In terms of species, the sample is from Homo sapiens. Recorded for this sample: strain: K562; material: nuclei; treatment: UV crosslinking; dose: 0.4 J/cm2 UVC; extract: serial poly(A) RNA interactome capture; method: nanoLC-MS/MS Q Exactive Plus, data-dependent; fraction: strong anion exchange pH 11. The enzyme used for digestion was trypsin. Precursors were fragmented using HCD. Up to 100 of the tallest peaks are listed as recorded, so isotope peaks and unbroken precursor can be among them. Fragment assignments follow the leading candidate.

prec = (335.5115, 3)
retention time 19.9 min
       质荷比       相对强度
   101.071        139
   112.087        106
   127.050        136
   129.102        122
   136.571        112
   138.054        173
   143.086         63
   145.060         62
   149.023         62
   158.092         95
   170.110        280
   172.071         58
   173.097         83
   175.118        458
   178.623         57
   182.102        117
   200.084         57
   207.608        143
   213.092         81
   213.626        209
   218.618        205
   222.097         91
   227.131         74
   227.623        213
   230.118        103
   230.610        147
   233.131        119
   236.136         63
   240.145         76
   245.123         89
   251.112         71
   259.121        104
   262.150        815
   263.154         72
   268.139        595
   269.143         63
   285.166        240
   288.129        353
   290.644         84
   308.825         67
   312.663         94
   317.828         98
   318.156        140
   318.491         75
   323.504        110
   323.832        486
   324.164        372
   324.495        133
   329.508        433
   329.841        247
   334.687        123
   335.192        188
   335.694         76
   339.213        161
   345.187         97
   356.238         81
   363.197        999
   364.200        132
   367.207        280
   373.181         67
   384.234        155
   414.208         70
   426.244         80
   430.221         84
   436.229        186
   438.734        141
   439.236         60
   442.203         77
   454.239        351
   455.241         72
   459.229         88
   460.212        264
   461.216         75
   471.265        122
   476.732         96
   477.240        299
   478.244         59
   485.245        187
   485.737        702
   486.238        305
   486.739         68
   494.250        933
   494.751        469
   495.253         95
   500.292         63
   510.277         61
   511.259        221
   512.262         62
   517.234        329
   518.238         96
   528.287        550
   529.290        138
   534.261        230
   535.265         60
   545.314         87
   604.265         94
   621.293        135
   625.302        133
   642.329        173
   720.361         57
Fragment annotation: y(1) +R = 175.118, y(2) +S = 262.150, y(3) +T = 363.197, y(3)++ = 182.102, y(4) +N = 477.240, y(5) +G = 534.261, y(6) +S = 621.293, y(7) +V = 720.361, y(8)++ +R = 438.734, b(2) +QR = 285.166, b(2)++ = 143.086, b(3) +V = 384.234, b(4) +S = 471.265, b(4)++ = 236.136, b(5) +G = 528.287, b(6) +N = 642.329, y(1)-NH3 = 158.092, y(2)-NH3 = 245.123, y(3)-H2O = 345.187, y(3)-H2O++ = 173.097, y(4)-H2O = 459.229, y(4)-NH3 = 460.212, y(4)-H2O++ = 230.118, y(4)-NH3++ = 230.610, y(5)-NH3 = 517.234, y(5)-NH3++ = 259.121, y(6)-NH3 = 604.265, y(8)-NH3++ = 430.221, b(2)-NH3 = 268.139, b(3)-NH3 = 367.207, b(4)-NH3 = 454.239, b(4)-H2O++ = 227.131, b(4)-NH3++ = 227.623, b(5)-H2O = 510.277, b(5)-NH3 = 511.259, b(6)-NH3 = 625.302, b(6)-H2O++ = 312.663, a(1) = 101.071, a(3) = 356.238, a(5) = 500.292, p-H2O+++ = 329.508, internal SG-H2O = 127.050, internal SG = 145.060, internal GN = 172.071, imm(R-NH3) = 112.087, y(2) isotope = 263.154, b(2)-NH3 isotope = 269.143, p-H2O+++ isotope = 329.841, y(3) isotope = 364.200, y(8)++ isotope = 439.236, b(4)-NH3 isotope = 455.241, y(4)-NH3 isotope = 461.216, y(4) isotope = 478.244, b(5)-NH3 isotope = 512.262, y(5)-NH3 isotope = 518.238, b(5) isotope = 529.290, y(5) isotope = 535.265
Suggested sequence: QRVSGNTSR - very strong, 99%
Mods: none; Elemental formula: C38H69N17O15; Monoisotopic mass: 1003.5159 Da; Bond coverage: 8 of 8; Taxon: Homo sapiens; Neutral mass: 1003.513 Da; Residues whose order the peaks leave open: none